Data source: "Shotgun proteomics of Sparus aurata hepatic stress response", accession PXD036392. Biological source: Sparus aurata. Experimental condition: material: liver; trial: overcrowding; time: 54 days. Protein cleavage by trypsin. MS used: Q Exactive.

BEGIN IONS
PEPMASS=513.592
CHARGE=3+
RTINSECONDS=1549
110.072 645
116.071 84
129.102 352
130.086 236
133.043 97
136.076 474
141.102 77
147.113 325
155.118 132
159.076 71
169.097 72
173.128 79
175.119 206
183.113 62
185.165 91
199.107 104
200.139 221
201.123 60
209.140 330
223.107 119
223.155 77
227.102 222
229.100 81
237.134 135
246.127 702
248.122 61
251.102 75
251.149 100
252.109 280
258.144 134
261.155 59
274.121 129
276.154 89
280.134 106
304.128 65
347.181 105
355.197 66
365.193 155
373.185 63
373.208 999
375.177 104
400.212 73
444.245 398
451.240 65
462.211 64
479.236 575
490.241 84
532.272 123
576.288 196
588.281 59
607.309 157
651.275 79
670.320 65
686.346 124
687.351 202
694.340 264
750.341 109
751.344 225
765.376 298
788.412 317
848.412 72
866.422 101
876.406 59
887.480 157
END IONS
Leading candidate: NLHNPPTASYAPEK
ID confidence: very strong, 99%
Lower-ranked matches: none close
PTMs: none | Formula: C68H103N19O22 | Explained intensity: 63% | Bonds covered: 11 of 13 | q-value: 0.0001 | Protein: Kynurenine/alpha-aminoadipate aminotransferase, mitochondrial (AADAT, A0A671W152) | Position in protein: 93-106 | Neutral mass: 1537.754 Da | Order not fixed by the main ion series: N1-H3
Assignments:
147.113 y1
276.154 y2
373.208 y3
444.245 y4
607.309 y5
694.340 y6
765.376 y7
866.422 y8
365.193 b3
479.236 b4
576.288 b5
129.102 y1-H2O
130.086 y1-NH3
258.144 y2-H2O
355.197 y3-H2O
848.412 y8-H2O
347.181 b3-H2O
462.211 b4-NH3
280.134 b5-NH3++
200.139 a2
451.240 a4
141.102 int(AP-CO)
159.076 int(AS)
169.097 int(AP)
199.107 int(PT)
223.107 int(SY-CO)
223.155 int(LH-CO)
227.102 int(PE)
251.102 int(SY)
251.149 int(LH)
252.109 int(HN)
110.072 immonium H
136.076 immonium Y